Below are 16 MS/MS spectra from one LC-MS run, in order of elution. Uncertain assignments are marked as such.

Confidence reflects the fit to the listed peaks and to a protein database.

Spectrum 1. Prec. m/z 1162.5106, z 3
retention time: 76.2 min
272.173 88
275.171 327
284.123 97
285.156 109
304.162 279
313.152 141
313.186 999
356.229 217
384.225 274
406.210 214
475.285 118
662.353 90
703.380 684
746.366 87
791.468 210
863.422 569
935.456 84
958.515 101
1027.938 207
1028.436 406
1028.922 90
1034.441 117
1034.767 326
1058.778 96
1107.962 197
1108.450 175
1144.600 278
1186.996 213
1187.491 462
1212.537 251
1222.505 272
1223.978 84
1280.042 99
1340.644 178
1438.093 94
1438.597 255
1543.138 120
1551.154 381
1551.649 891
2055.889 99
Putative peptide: VVNAPEGC(+57.02)TLAGTC(+57.02)PNNC(+57.02)NDKGYC(+57.02)EPSLMAGK picked at isotope +1
Confidence in the match: 0.90
Elemental formula: C141H226N42O51S5; Neutral mass: 3484.510 Da (M+1 peak)
Fragment ions:
272.173 88 [?]
275.171 327 [y3]
284.123 97 [internal-PEG]
285.156 109 [internal-VNA]
304.162 279 [?]
313.152 141 [?]
313.186 999 [b3]
356.229 217 [a4]
384.225 274 [b4]
406.210 214 [y4]
475.285 118 [?]
662.353 90 [?]
703.380 684 [y7]
746.366 87 [?]
791.468 210 [?]
863.422 569 [?]
935.456 84 [?]
958.515 101 [?]
1027.938 207 [y18^2]
1028.436 406 [y18^2 isotope]
1028.922 90 [?]
1034.441 117 [?]
1034.767 326 [?]
1058.778 96 [?]
1107.962 197 [y19^2]
1108.450 175 [?]
1144.600 278 [?]
1186.996 213 [y21^2]
1187.491 462 [y21^2 isotope]
1212.537 251 [y11]
1222.505 272 [y22^2]
1223.978 84 [?]
1280.042 99 [?]
1340.644 178 [y12]
1438.093 94 [y26^2]
1438.597 255 [y26^2 isotope]
1543.138 120 [?]
1551.154 381 [y28^2]
1551.649 891 [y28^2 isotope]
2055.889 99 [?]

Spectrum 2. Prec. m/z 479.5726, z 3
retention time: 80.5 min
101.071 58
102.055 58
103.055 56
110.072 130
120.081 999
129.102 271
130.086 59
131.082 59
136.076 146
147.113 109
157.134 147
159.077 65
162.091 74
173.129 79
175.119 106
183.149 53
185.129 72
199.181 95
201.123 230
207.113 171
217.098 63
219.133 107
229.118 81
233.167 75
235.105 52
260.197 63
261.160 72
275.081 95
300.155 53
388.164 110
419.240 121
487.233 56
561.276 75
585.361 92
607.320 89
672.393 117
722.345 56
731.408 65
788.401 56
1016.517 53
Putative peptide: NC(+57.02)IVQVDSTPFR picked at isotope +1
Confidence in the match: 0.99
Elemental formula: C61H98N18O20S; Neutral mass: 1435.696 Da (M+1 peak)
Fragment ions:
101.071 58 [imm(Q)]
102.055 58 [?]
103.055 56 [?]
110.072 130 [?]
120.081 999 [imm(F)]
129.102 271 [?]
130.086 59 [?]
131.082 59 [?]
136.076 146 [?]
147.113 109 [?]
157.134 147 [?]
159.077 65 [?]
162.091 74 [?]
173.129 79 [?]
175.119 106 [y1]
183.149 53 [?]
185.129 72 [?]
199.181 95 [?]
201.123 230 [?]
207.113 171 [?]
217.098 63 [?]
219.133 107 [?]
229.118 81 [?]
233.167 75 [?]
235.105 52 [?]
260.197 63 [?]
261.160 72 [?]
275.081 95 [b2]
300.155 53 [?]
388.164 110 [b3]
419.240 121 [y3]
487.233 56 [b4]
561.276 75 [?]
585.361 92 [?]
607.320 89 [y5]
672.393 117 [?]
722.345 56 [y6]
731.408 65 [?]
788.401 56 [?]
1016.517 53 [?]

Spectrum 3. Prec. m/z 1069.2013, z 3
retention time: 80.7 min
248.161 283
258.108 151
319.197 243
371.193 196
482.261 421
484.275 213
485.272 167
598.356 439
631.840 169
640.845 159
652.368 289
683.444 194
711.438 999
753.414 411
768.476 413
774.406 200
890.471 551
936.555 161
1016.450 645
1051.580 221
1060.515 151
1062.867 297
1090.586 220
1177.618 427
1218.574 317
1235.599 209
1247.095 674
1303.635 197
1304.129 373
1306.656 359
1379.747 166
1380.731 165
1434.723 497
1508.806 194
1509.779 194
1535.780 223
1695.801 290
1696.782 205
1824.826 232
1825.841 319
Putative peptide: KVQELLGPADQTVEC(+57.02)TGAESSIHTGIYATK picked at isotope +2
Confidence in the match: 0.99
Elemental formula: C137H223N37O49S; Neutral mass: 3204.582 Da (M+2 peak)
Fragment ions:
248.161 283 [y2]
258.108 151 [internal-QE]
319.197 243 [y3]
371.193 196 [internal-QEL]
482.261 421 [y4]
484.275 213 [internal-QELL]
485.272 167 [b4]
598.356 439 [b5]
631.840 169 [b12-H2O^2]
640.845 159 [b12^2]
652.368 289 [y6]
683.444 194 [a6]
711.438 999 [b6]
753.414 411 [y7]
768.476 413 [b7]
774.406 200 [?]
890.471 551 [y8]
936.555 161 [b9]
1016.450 645 [?]
1051.580 221 [b10]
1060.515 151 [?]
1062.867 297 [precursor-NH3^3]
1090.586 220 [y10]
1177.618 427 [y11]
1218.574 317 [y23^2]
1235.599 209 [?]
1247.095 674 [y24^2]
1303.635 197 [y25^2]
1304.129 373 [y25^2 isotope]
1306.656 359 [y12]
1379.747 166 [b13]
1380.731 165 [?]
1434.723 497 [y14]
1508.806 194 [b14]
1509.779 194 [?]
1535.780 223 [y15]
1695.801 290 [y16]
1696.782 205 [?]
1824.826 232 [y17]
1825.841 319 [y17 isotope]

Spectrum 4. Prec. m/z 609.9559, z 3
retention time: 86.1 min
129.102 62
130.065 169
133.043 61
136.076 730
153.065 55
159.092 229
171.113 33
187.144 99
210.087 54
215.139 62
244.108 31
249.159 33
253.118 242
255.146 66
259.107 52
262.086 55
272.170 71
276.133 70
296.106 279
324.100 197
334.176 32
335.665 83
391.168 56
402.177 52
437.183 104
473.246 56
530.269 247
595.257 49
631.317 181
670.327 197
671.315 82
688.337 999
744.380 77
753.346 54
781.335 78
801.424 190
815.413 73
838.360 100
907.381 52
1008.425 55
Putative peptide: C(+57.02)YITGWGSTIGTGNSPR picked at isotope +1
Confidence in the match: 0.99
Elemental formula: C78H119N23O26S; Neutral mass: 1826.846 Da (M+1 peak)
Fragment ions:
129.102 62 [?]
130.065 169 [?]
133.043 61 [a1]
136.076 730 [imm(Y)]
153.065 55 [?]
159.092 229 [imm(W)]
171.113 33 [internal-IG]
187.144 99 [internal-IT-CO]
210.087 54 [?]
215.139 62 [internal-IT]
244.108 31 [internal-GW]
249.159 33 [?]
253.118 242 [?]
255.146 66 [y2-NH3]
259.107 52 [?]
262.086 55 [?]
272.170 71 [y2]
276.133 70 [?]
296.106 279 [a2]
324.100 197 [b2]
334.176 32 [?]
335.665 83 [y7-H2O^2]
391.168 56 [?]
402.177 52 [internal-TGWG]
437.183 104 [b3]
473.246 56 [y4]
530.269 247 [y5]
595.257 49 [b5]
631.317 181 [y6]
670.327 197 [y7-H2O]
671.315 82 [y7-NH3]
688.337 999 [y7]
744.380 77 [?]
753.346 54 [?]
781.335 78 [b6]
801.424 190 [y8]
815.413 73 [?]
838.360 100 [b7]
907.381 52 [b8-H2O]
1008.425 55 [b9-H2O]

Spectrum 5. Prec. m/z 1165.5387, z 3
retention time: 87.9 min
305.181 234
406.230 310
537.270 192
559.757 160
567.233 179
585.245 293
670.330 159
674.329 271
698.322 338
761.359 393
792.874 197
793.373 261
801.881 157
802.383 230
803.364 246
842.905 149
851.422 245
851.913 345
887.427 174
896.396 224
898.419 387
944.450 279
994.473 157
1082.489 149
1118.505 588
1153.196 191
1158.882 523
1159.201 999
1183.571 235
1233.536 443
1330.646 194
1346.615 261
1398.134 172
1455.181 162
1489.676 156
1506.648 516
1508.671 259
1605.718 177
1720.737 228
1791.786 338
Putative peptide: EFGGGHIKDELFGTNVADVC(+57.02)LDGYHSHMTSAK picked at isotope +2
Confidence in the match: 0.85
Other contenders: EFGGGHIKDELFGTN(+0.98)VADVC(+57.02)LDGYHSHMTSAK picked at isotope +1 (0.15)
The 1 Da shift has two readings: isotope or deamidation.
Elemental formula: C151H226N42O50S2; Neutral mass: 3493.594 Da (M+2 peak)
Fragment ions (best match):
305.181 234 [y3]
406.230 310 [y4]
537.270 192 [y5]
559.757 160 [y10^2]
567.233 179 [b6-H2O]
585.245 293 [b6]
670.330 159 [a7]
674.329 271 [y6]
698.322 338 [b7]
761.359 393 [y7]
792.874 197 [b15-H2O^2]
793.373 261 [b15-NH3^2]
801.881 157 [b15^2]
802.383 230 [b15^2 isotope]
803.364 246 [y14^2]
842.905 149 [b16-NH3^2]
851.422 245 [b16^2]
851.913 345 [?]
887.427 174 [?]
896.396 224 [y16^2]
898.419 387 [y8]
944.450 279 [b18^2]
994.473 157 [?]
1082.489 149 [?]
1118.505 588 [y10]
1153.196 191 [?]
1158.882 523 [precursor-H2O^3]
1159.201 999 [precursor-NH3^3]
1183.571 235 [b11]
1233.536 443 [y11]
1330.646 194 [b12]
1346.615 261 [y12]
1398.134 172 [y25^2]
1455.181 162 [?]
1489.676 156 [?]
1506.648 516 [y13]
1508.671 259 [?]
1605.718 177 [y14]
1720.737 228 [y15]
1791.786 338 [y16]

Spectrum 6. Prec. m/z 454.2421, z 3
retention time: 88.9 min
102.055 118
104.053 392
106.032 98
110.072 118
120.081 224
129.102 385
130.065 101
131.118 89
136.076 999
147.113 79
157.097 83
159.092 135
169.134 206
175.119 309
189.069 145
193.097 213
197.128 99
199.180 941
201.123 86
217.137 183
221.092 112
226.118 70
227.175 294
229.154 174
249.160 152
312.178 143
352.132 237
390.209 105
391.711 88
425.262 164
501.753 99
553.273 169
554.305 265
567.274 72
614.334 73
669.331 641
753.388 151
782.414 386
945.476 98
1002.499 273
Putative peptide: LLMGYIDELHR picked at isotope +1
Confidence in the match: 0.99
Elemental formula: C61H98N16O17S; Neutral mass: 1359.704 Da (M+1 peak)
Fragment ions:
102.055 118 [imm(E)]
104.053 392 [imm(M)]
106.032 98 [?]
110.072 118 [imm(H)]
120.081 224 [?]
129.102 385 [?]
130.065 101 [?]
131.118 89 [?]
136.076 999 [imm(Y)]
147.113 79 [?]
157.097 83 [?]
159.092 135 [?]
169.134 206 [?]
175.119 309 [y1]
189.069 145 [internal-MG]
193.097 213 [internal-GY-CO]
197.128 99 [?]
199.180 941 [a2]
201.123 86 [?]
217.137 183 [?]
221.092 112 [internal-GY]
226.118 70 [?]
227.175 294 [b2]
229.154 174 [?]
249.160 152 [?]
312.178 143 [y2]
352.132 237 [internal-MGY]
390.209 105 [?]
391.711 88 [y6^2]
425.262 164 [y3]
501.753 99 [y8^2]
553.273 169 [?]
554.305 265 [y4]
567.274 72 [y9^2]
614.334 73 [?]
669.331 641 [y5]
753.388 151 [?]
782.414 386 [y6]
945.476 98 [y7]
1002.499 273 [y8]

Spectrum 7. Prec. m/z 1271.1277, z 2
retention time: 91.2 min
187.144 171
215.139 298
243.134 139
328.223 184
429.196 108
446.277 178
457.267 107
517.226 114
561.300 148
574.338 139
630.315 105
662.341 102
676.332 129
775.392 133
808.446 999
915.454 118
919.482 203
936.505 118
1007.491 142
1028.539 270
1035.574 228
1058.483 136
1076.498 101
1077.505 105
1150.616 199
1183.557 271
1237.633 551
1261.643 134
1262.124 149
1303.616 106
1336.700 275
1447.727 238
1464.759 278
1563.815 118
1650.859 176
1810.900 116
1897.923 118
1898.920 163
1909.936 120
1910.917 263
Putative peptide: TLLEADSC(+57.02)SVQVSDVQPHQWIK picked at isotope +1
Confidence in the match: 0.99
Elemental formula: C110H174N30O37S; Neutral mass: 2540.241 Da (M+1 peak)
Fragment ions:
187.144 171 [a2]
215.139 298 [b2]
243.134 139 [internal-LE]
328.223 184 [b3]
429.196 108 [internal-LEAD]
446.277 178 [y3]
457.267 107 [b4]
517.226 114 [?]
561.300 148 [?]
574.338 139 [y4]
630.315 105 [?]
662.341 102 [internal-PHQWI]
676.332 129 [?]
775.392 133 [?]
808.446 999 [y6]
915.454 118 [?]
919.482 203 [y7-NH3]
936.505 118 [y7]
1007.491 142 [?]
1028.539 270 [?]
1035.574 228 [y8]
1058.483 136 [b10-H2O]
1076.498 101 [b10]
1077.505 105 [b10 isotope]
1150.616 199 [?]
1183.557 271 [?]
1237.633 551 [y10]
1261.643 134 [?]
1262.124 149 [precursor-NH3^2]
1303.616 106 [b12]
1336.700 275 [y11]
1447.727 238 [y12-NH3]
1464.759 278 [y12]
1563.815 118 [y13]
1650.859 176 [y14]
1810.900 116 [y15]
1897.923 118 [y16]
1898.920 163 [y16 isotope]
1909.936 120 [?]
1910.917 263 [?]

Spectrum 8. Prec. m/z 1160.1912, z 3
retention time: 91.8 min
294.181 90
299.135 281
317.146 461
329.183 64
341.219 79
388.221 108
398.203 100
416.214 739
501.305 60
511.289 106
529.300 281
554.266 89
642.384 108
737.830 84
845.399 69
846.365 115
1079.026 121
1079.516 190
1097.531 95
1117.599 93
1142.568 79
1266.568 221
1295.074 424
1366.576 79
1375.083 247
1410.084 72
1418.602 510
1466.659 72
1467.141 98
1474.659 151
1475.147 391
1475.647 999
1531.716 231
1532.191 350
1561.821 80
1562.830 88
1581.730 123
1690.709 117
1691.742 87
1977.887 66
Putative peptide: STQVILSC(+57.02)GPDNEVTSVSEPSRC(+57.02)EYQMEFK picked at isotope +1
Confidence in the match: 0.90
Elemental formula: C145H229N39O54S3; Neutral mass: 3477.552 Da (M+1 peak)
Fragment ions:
294.181 90 [y2]
299.135 281 [b3-H2O]
317.146 461 [b3]
329.183 64 [internal-TQV]
341.219 79 [internal-QVI]
388.221 108 [a4]
398.203 100 [b4-H2O]
416.214 739 [b4]
501.305 60 [a5]
511.289 106 [b5-H2O]
529.300 281 [b5]
554.266 89 [y4]
642.384 108 [b6]
737.830 84 [y11^2]
845.399 69 [y6]
846.365 115 [?]
1079.026 121 [?]
1079.516 190 [?]
1097.531 95 [?]
1117.599 93 [?]
1142.568 79 [?]
1266.568 221 [y21^2]
1295.074 424 [y22^2]
1366.576 79 [y23-NH3^2]
1375.083 247 [y23^2]
1410.084 72 [y24-NH3^2]
1418.602 510 [y24^2]
1466.659 72 [?]
1467.141 98 [?]
1474.659 151 [y11]
1475.147 391 [y25^2]
1475.647 999 [y25^2 isotope]
1531.716 231 [?]
1532.191 350 [?]
1561.821 80 [?]
1562.830 88 [?]
1581.730 123 [?]
1690.709 117 [y13]
1691.742 87 [?]
1977.887 66 [y16]

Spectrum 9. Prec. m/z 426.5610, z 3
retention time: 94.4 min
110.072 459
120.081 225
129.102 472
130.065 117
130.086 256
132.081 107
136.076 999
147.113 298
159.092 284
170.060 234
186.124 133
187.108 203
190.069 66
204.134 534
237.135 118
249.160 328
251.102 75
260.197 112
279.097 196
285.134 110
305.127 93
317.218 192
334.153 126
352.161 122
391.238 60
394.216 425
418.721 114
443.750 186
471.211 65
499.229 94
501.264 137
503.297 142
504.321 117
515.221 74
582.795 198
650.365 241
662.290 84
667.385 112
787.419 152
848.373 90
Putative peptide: LYDVHFWIGK
Confidence in the match: 0.99
Elemental formula: C64H88N14O14; Neutral mass: 1276.661 Da; Cleavage: one end was not made by the enzyme
Fragment ions:
110.072 459 [imm(H)]
120.081 225 [imm(F)]
129.102 472 [y1-H2O]
130.065 117 [?]
130.086 256 [y1-NH3]
132.081 107 [?]
136.076 999 [imm(Y)]
147.113 298 [y1]
159.092 284 [imm(W)]
170.060 234 [?]
186.124 133 [y2-H2O]
187.108 203 [y2-NH3]
190.069 66 [?]
204.134 534 [y2]
237.135 118 [internal-VH]
249.160 328 [a2]
251.102 75 [internal-YD-CO]
260.197 112 [?]
279.097 196 [internal-YD]
285.134 110 [internal-HF]
305.127 93 [?]
317.218 192 [y3]
334.153 126 [internal-FW]
352.161 122 [internal-DVH]
391.238 60 [?]
394.216 425 [y6^2]
418.721 114 [?]
443.750 186 [y7^2]
471.211 65 [internal-HFW]
499.229 94 [internal-DVHF]
501.264 137 [y8^2]
503.297 142 [y4]
504.321 117 [?]
515.221 74 [internal-YDVH]
582.795 198 [y9^2]
650.365 241 [y5]
662.290 84 [?]
667.385 112 [?]
787.419 152 [y6]
848.373 90 [?]

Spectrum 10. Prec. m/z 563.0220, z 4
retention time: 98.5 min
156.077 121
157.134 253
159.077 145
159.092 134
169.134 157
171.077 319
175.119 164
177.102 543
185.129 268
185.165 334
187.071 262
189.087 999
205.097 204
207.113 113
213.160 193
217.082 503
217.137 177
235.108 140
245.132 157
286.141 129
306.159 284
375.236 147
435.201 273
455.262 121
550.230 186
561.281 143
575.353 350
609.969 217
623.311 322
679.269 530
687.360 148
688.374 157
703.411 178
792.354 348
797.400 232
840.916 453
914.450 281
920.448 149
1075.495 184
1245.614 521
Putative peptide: SEGFFSGYKPLDKIEDEMR picked at isotope +1
Confidence in the match: 0.99
Elemental formula: C100H150N24O33S; Neutral mass: 2248.059 Da (M+1 peak)
Fragment ions:
156.077 121 [?]
157.134 253 [?]
159.077 145 [internal-EG-CO]
159.092 134 [?]
169.134 157 [?]
171.077 319 [?]
175.119 164 [y1]
177.102 543 [internal-GF-CO]
185.129 268 [?]
185.165 334 [?]
187.071 262 [internal-EG]
189.087 999 [a2]
205.097 204 [internal-GF]
207.113 113 [internal-FS-CO]
213.160 193 [?]
217.082 503 [b2]
217.137 177 [?]
235.108 140 [internal-FS]
245.132 157 [?]
286.141 129 [?]
306.159 284 [y2]
375.236 147 [?]
435.201 273 [y3]
455.262 121 [?]
550.230 186 [y4]
561.281 143 [?]
575.353 350 [?]
609.969 217 [y15^3]
623.311 322 [y10^2]
679.269 530 [y5]
687.360 148 [y11^2]
688.374 157 [?]
703.411 178 [?]
792.354 348 [y6]
797.400 232 [y13^2]
840.916 453 [y14^2]
914.450 281 [y15^2]
920.448 149 [y7]
1075.495 184 [?]
1245.614 521 [y10]

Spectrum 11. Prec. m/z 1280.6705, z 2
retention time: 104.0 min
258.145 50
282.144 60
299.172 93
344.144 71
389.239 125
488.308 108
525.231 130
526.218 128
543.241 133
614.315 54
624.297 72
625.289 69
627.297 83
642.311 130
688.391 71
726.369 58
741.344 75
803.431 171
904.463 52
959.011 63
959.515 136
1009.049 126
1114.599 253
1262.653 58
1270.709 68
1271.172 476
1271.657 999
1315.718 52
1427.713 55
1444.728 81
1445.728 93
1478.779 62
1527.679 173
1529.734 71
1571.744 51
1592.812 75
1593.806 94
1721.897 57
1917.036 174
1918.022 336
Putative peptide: QAVEDVPVKDYSLPLSEAEVLEK picked at isotope +2
Confidence in the match: 0.90
Elemental formula: C114H184N26O40; Neutral mass: 2559.326 Da (M+2 peak)
Fragment ions:
258.145 50 [y2-H2O]
282.144 60 [b3-NH3]
299.172 93 [b3]
344.144 71 [internal-VED]
389.239 125 [y3]
488.308 108 [y4]
525.231 130 [b5-H2O]
526.218 128 [b5-NH3]
543.241 133 [b5]
614.315 54 [a6]
624.297 72 [b6-H2O]
625.289 69 [b6-NH3]
627.297 83 [internal-PLSEAE]
642.311 130 [b6]
688.391 71 [y6]
726.369 58 [?]
741.344 75 [?]
803.431 171 [?]
904.463 52 [y8]
959.011 63 [y17^2]
959.515 136 [y17^2 isotope]
1009.049 126 [?]
1114.599 253 [y10]
1262.653 58 [?]
1270.709 68 [?]
1271.172 476 [?]
1271.657 999 [?]
1315.718 52 [?]
1427.713 55 [b13-NH3]
1444.728 81 [b13]
1445.728 93 [b13 isotope]
1478.779 62 [?]
1527.679 173 [?]
1529.734 71 [?]
1571.744 51 [?]
1592.812 75 [y14]
1593.806 94 [y14 isotope]
1721.897 57 [?]
1917.036 174 [y17]
1918.022 336 [?]

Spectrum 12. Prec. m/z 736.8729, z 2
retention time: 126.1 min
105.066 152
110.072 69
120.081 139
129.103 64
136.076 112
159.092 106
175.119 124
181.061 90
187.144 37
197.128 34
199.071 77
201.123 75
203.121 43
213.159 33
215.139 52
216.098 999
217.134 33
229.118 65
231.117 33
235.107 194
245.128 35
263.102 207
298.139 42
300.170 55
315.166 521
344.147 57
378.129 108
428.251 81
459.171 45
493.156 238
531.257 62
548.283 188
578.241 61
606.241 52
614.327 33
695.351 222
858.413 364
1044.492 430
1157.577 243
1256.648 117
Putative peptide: SQVLWYFPFER picked at isotope +1
Confidence in the match: 0.99
Elemental formula: C73H98N16O17; Neutral mass: 1471.731 Da (M+1 peak)
Fragment ions:
105.066 152 [?]
110.072 69 [?]
120.081 139 [imm(F)]
129.103 64 [?]
136.076 112 [imm(Y)]
159.092 106 [imm(W)]
175.119 124 [y1]
181.061 90 [?]
187.144 37 [?]
197.128 34 [?]
199.071 77 [b2-NH3]
201.123 75 [?]
203.121 43 [?]
213.159 33 [internal-VL]
215.139 52 [?]
216.098 999 [b2]
217.134 33 [internal-FP-CO]
229.118 65 [?]
231.117 33 [?]
235.107 194 [?]
245.128 35 [internal-FP]
263.102 207 [?]
298.139 42 [b3-NH3]
300.170 55 [internal-LW]
315.166 521 [b3]
344.147 57 [?]
378.129 108 [?]
428.251 81 [b4]
459.171 45 [?]
493.156 238 [?]
531.257 62 [y4-NH3]
548.283 188 [y4]
578.241 61 [?]
606.241 52 [?]
614.327 33 [b5]
695.351 222 [y5]
858.413 364 [y6]
1044.492 430 [y7]
1157.577 243 [y8]
1256.648 117 [y9]

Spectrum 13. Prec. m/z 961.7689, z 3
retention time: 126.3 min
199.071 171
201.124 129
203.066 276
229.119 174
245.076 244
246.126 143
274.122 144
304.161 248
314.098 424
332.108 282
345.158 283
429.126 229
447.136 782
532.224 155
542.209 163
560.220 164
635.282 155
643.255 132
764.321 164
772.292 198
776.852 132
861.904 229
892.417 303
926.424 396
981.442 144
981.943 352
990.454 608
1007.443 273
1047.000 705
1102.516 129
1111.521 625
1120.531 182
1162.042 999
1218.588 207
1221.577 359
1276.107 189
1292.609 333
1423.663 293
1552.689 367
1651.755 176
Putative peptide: DSEDLTELQEAVEMATLDKEMAEER picked at isotope +1
Confidence in the match: 0.99
Elemental formula: C117H192N30O50S2; Neutral mass: 2882.285 Da (M+1 peak)
Fragment ions:
199.071 171 [?]
201.124 129 [internal-DL-CO]
203.066 276 [b2]
229.119 174 [internal-DL]
245.076 244 [internal-ED]
246.126 143 [?]
274.122 144 [?]
304.161 248 [y2]
314.098 424 [b3-H2O]
332.108 282 [b3]
345.158 283 [?]
429.126 229 [b4-H2O]
447.136 782 [b4]
532.224 155 [a5]
542.209 163 [b5-H2O]
560.220 164 [b5]
635.282 155 [y5]
643.255 132 [b6-H2O]
764.321 164 [y6]
772.292 198 [b7-H2O]
776.852 132 [y13^2]
861.904 229 [y15^2]
892.417 303 [y7]
926.424 396 [y16^2]
981.442 144 [y17-H2O^2]
981.943 352 [y17-NH3^2]
990.454 608 [y17^2]
1007.443 273 [y8]
1047.000 705 [y18^2]
1102.516 129 [y9-H2O]
1111.521 625 [y19^2]
1120.531 182 [y9]
1162.042 999 [y20^2]
1218.588 207 [y21^2]
1221.577 359 [y10]
1276.107 189 [y22^2]
1292.609 333 [y11]
1423.663 293 [y12]
1552.689 367 [y13]
1651.755 176 [y14]

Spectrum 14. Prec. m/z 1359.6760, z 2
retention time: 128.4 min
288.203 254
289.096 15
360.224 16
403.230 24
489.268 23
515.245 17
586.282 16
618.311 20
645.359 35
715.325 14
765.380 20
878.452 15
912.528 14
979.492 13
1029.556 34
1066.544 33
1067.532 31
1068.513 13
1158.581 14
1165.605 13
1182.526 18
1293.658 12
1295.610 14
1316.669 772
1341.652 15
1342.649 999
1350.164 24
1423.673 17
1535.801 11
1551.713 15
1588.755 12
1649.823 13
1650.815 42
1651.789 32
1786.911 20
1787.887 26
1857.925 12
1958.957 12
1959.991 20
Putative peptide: GC(+57.02)ALNELTAHDLQQVSTLFEENVK picked at isotope +2
Confidence in the match: 0.90
Elemental formula: C116H186N32O41S; Neutral mass: 2717.337 Da (M+2 peak)
Fragment ions:
288.203 254 [?]
289.096 15 [b3]
360.224 16 [y3]
403.230 24 [?]
489.268 23 [y4]
515.245 17 [?]
586.282 16 [?]
618.311 20 [y5]
645.359 35 [?]
715.325 14 [?]
765.380 20 [y6]
878.452 15 [y7]
912.528 14 [?]
979.492 13 [y8]
1029.556 34 [?]
1066.544 33 [y9]
1067.532 31 [?]
1068.513 13 [?]
1158.581 14 [?]
1165.605 13 [y10]
1182.526 18 [b11]
1293.658 12 [y11]
1295.610 14 [b12]
1316.669 772 [?]
1341.652 15 [?]
1342.649 999 [?]
1350.164 24 [precursor-NH3^2]
1423.673 17 [b13]
1535.801 11 [?]
1551.713 15 [b14]
1588.755 12 [?]
1649.823 13 [y14]
1650.815 42 [b15]
1651.789 32 [?]
1786.911 20 [y15]
1787.887 26 [?]
1857.925 12 [y16]
1958.957 12 [y17]
1959.991 20 [?]

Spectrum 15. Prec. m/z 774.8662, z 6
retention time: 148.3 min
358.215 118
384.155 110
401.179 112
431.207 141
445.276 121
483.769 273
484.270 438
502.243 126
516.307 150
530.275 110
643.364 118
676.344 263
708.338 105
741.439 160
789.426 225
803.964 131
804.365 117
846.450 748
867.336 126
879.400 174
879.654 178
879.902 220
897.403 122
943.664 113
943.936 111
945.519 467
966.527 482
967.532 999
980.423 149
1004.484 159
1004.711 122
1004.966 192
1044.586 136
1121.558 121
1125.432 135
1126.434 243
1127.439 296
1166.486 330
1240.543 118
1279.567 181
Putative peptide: WVDLLPFWAPHVDDHNMIFNDAHMLMC(+57.02)TLGAKDEEMTLK picked at isotope +3
Confidence in the match: 0.50
Other contenders: WVDLLPFWAPHVDDHN(+0.98)MIFNDAHMLMC(+57.02)TLGAKDEEMTLK picked at isotope +2 (0.05)
The 1 Da shift has two readings: isotope or deamidation.
Neutral mass: 4643.154 Da (M+3 peak)
Fragment ions (best match):
358.215 118 [?]
384.155 110 [?]
401.179 112 [b3]
431.207 141 [?]
445.276 121 [?]
483.769 273 [?]
484.270 438 [?]
502.243 126 [?]
516.307 150 [?]
530.275 110 [?]
643.364 118 [?]
676.344 263 [?]
708.338 105 [?]
741.439 160 [?]
789.426 225 [?]
803.964 131 [?]
804.365 117 [?]
846.450 748 [?]
867.336 126 [?]
879.400 174 [?]
879.654 178 [?]
879.902 220 [?]
897.403 122 [?]
943.664 113 [?]
943.936 111 [?]
945.519 467 [?]
966.527 482 [?]
967.532 999 [?]
980.423 149 [?]
1004.484 159 [y17^2]
1004.711 122 [?]
1004.966 192 [?]
1044.586 136 [?]
1121.558 121 [y10]
1125.432 135 [?]
1126.434 243 [?]
1127.439 296 [?]
1166.486 330 [?]
1240.543 118 [?]
1279.567 181 [?]

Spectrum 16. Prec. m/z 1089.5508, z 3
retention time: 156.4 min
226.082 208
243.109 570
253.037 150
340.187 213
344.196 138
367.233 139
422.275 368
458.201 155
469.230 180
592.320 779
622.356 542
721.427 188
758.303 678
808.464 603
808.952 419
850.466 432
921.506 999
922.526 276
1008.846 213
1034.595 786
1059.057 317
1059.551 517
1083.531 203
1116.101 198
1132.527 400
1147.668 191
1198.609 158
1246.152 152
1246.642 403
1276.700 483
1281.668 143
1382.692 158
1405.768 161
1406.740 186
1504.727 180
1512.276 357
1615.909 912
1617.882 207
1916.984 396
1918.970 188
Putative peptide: QNPYSNAFNLSLGDEPLEEIIAEVAEFKK picked at isotope +1
Confidence in the match: 0.95
Elemental formula: C147H225N35O49; Neutral mass: 3265.631 Da (M+1 peak)
Fragment ions:
226.082 208 [b2-NH3]
243.109 570 [b2]
253.037 150 [?]
340.187 213 [internal-EPL]
344.196 138 [?]
367.233 139 [?]
422.275 368 [y3]
458.201 155 [?]
469.230 180 [internal-EPLE]
592.320 779 [?]
622.356 542 [y5]
721.427 188 [y6]
758.303 678 [b7-NH3]
808.464 603 [y14^2]
808.952 419 [?]
850.466 432 [y7]
921.506 999 [y8]
922.526 276 [?]
1008.846 213 [?]
1034.595 786 [y9]
1059.057 317 [y19^2]
1059.551 517 [y19^2 isotope]
1083.531 203 [precursor-NH3^3]
1116.101 198 [?]
1132.527 400 [b10-NH3]
1147.668 191 [y10]
1198.609 158 [?]
1246.152 152 [y22^2]
1246.642 403 [?]
1276.700 483 [y11]
1281.668 143 [y23^2]
1382.692 158 [?]
1405.768 161 [y12]
1406.740 186 [?]
1504.727 180 [?]
1512.276 357 [y27^2]
1615.909 912 [y14]
1617.882 207 [?]
1916.984 396 [y17]
1918.970 188 [?]

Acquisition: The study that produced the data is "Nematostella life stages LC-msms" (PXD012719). The biological source of the sample is Nematostella vectensis. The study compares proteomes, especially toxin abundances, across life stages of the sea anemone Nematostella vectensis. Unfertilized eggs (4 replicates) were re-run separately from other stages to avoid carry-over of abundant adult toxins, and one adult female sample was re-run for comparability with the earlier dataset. Digestion: trypsin. The fragmentation method was HCD, and the measurements were made on Q Exactive.